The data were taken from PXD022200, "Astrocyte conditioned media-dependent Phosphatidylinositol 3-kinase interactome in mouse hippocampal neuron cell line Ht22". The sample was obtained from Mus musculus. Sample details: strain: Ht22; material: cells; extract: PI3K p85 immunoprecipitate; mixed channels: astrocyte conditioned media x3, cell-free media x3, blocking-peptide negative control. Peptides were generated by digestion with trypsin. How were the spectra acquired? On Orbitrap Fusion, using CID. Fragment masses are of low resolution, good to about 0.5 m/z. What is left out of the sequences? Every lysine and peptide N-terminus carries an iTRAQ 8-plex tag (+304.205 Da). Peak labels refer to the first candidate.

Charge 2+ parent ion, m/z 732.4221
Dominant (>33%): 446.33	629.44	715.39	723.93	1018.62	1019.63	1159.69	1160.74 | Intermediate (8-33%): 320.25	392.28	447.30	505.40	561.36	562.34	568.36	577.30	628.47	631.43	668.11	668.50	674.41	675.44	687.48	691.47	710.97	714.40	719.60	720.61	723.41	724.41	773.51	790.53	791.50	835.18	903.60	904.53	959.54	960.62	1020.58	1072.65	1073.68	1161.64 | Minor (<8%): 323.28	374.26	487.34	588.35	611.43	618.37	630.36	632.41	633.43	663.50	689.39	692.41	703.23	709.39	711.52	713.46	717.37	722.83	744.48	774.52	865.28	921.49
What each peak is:
446.33 → y_4
561.36 → y_5 +N[+0.9840]
674.41 → y_6 +I
773.51 → y_7 +V
959.54 → y_8 +W
1072.65 → y_9 +L
392.28 → b_1 +S
505.40 → b_2 +L
691.47 → b_3 +W
790.53 → b_4 +V
903.60 → b_5 +I
1018.62 → b_6 +N[+0.9840]
487.34 → b_2-H2O
1159.69 → b_8-NH3
663.50 → a_3
723.41 → parent-H2O 2+
447.30 → y_4 isotope
562.34 → y_5 isotope
692.41 → b_3 isotope
774.52 → y_7 isotope
791.50 → b_4 isotope
904.53 → b_5 isotope
960.62 → y_8 isotope
1019.63 → b_6 isotope
1073.68 → y_9 isotope
1160.74 → b_8-NH3 isotope
Sequence: SLWVIN[+0.9840]SALR (confidence 99%)
Modified residues: deamidation on N6; Formula: C60[13C]7H110N17[15N]O18; Precursor mass error: -10.5 ppm; Share of listed intensity explained: 57%; Bond coverage: 6 of 9; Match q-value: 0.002; Protein match: Phosphatidylinositol 4,5-bisphosphate 3-kinase catalytic subunit alpha isoform (Pik3ca, P42337); Protein's organism: Mus musculus; Observed mass: 1462.830 Da